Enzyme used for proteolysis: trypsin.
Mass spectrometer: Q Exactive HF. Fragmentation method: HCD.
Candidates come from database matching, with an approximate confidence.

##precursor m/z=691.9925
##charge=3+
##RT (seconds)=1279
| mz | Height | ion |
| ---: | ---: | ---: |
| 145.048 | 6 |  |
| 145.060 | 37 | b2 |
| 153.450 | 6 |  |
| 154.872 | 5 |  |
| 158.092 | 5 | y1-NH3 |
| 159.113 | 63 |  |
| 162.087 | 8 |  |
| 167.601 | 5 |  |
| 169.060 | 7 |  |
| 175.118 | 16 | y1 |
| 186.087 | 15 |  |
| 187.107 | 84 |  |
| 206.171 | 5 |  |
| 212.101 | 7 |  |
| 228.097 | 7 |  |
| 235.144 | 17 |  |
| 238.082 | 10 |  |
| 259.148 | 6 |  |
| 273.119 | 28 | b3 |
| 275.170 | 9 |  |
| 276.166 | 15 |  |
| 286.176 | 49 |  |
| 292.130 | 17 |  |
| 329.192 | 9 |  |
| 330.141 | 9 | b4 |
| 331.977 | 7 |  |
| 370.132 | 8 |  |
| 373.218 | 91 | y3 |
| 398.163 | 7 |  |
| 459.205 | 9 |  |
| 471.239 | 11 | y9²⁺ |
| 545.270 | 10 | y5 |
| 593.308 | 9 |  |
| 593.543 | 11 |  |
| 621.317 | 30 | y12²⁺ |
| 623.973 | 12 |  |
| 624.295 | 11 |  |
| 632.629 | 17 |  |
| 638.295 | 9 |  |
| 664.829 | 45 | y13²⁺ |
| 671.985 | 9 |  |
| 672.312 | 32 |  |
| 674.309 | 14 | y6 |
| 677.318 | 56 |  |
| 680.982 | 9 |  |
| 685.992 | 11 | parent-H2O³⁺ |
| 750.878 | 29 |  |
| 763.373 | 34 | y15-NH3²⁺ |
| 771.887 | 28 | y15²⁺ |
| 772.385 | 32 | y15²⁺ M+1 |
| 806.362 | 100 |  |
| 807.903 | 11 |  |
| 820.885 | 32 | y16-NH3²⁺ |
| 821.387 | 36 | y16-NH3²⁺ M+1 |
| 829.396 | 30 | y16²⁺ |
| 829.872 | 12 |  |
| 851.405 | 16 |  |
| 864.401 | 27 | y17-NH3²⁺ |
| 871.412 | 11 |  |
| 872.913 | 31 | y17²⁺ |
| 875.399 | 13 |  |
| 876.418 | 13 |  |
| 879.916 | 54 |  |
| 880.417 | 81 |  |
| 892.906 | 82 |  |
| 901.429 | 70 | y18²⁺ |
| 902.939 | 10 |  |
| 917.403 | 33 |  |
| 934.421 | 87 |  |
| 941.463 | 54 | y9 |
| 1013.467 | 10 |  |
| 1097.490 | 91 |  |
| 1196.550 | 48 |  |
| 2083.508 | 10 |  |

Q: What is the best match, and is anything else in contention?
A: SGQGSDR[+0.9840]GSGSRPGIEGDTPR
Confidence in the match: very likely, 90%